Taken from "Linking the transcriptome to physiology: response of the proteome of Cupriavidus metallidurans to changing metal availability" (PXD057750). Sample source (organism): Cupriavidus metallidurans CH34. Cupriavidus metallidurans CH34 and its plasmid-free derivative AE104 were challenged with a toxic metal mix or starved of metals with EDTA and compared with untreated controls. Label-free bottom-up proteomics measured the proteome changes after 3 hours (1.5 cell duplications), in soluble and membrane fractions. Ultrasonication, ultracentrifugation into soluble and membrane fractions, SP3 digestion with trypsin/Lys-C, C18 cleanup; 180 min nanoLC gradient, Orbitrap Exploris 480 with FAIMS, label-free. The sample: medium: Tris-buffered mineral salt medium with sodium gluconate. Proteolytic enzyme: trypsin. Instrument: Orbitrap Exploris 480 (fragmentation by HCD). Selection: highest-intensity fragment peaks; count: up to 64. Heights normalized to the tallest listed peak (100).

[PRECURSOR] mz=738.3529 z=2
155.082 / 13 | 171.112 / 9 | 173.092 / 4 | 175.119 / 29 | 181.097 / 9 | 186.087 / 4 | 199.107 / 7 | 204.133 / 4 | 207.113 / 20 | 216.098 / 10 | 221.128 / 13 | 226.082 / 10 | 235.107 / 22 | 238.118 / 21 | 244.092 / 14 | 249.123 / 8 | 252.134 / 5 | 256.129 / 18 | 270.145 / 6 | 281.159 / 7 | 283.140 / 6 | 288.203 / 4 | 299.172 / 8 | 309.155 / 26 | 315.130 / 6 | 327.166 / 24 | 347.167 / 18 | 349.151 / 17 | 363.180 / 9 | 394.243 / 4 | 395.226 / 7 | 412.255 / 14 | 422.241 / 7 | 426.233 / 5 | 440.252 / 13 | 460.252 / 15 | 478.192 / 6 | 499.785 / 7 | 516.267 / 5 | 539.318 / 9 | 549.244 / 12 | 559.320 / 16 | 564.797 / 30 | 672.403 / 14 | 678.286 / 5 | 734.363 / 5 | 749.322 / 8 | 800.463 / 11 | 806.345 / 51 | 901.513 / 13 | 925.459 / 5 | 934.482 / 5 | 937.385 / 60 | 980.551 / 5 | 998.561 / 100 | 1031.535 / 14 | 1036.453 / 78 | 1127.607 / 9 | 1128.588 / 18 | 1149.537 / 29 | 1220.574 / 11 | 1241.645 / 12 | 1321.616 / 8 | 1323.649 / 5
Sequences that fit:
  GPTAIVMGAEGEGMR: 99%
Calculated monoisotopic mass: 1474.6908 Da
Matched intensity: 54%
Source protein: 23S rRNA (guanosine-2'-O-)-methyltransferase RlmB (rlmB, Q1LLK6)
Taxon: Cupriavidus metallidurans
Precursor neutral mass: 1474.691 Da
Order not fixed by the main ion series: G1-P2, G11-E12, G13-M14
Identified fragments: 1036.45 y(10) | 937.39 y(9) | 806.35 y(8) | 1149.54 y(11) | 175.12 y(1) | 309.16 b(4)-H2O | 327.17 b(4) | 238.12 b(3)-H2O | 256.13 b(3) | 412.26 a(5) | 244.09 GEG internal | 155.08 b(2) | 440.25 b(5) | 549.24 y(5) | 1220.57 y(12) | 226.08 GEG-H2O internal | 181.10 PT-H2O internal | 171.11 PT-CO internal | 363.18 y(3) | 539.32 b(6) | 1321.62 y(13) | 749.32 y(7) | 299.17 a(4) | 199.11 PT internal | 422.24 b(5)-H2O | 270.15 PTA internal | 315.13 GAEG internal | 678.29 y(6) | 252.13 PTA-H2O internal | 173.09 TA internal
Apparently also in the isolation window: YANEPTQLVIGDR/2 at m/z 738.38, with 235.11 b(2) | 347.17 y(3) | 349.15 b(3) | 460.25 y(4) | 478.19 b(4) | 559.32 y(5) | 672.40 y(6) | 800.46 y(7) | 901.51 y(8) | 998.56 y(9) | 1127.61 y(10) | 1241.65 y(11)